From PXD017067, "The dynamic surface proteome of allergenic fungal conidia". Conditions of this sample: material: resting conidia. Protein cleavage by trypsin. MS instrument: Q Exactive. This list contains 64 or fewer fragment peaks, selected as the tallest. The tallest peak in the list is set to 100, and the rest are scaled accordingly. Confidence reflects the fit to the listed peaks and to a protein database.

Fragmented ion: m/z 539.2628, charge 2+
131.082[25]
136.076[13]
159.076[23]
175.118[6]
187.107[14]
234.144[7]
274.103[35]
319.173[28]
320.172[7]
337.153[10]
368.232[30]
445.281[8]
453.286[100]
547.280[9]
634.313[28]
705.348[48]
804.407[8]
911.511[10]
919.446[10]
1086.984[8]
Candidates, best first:
- SADVASLDSGR (prob. 99%)
Mods: none
Calculated monoisotopic mass: 1076.5098 Da
Matched intensity: 50%
Protein: Probable alpha/beta-glucosidase agdC (agdC, Q4WRH9)
Position in protein: 851-861
Measured neutral mass: 1076.511 Da
Ions assigned:
y1 175.118
y3 319.173
y5 547.280
y6 634.313
y7 705.348
y9 919.446
b2 159.076
b3 274.103
a2 131.082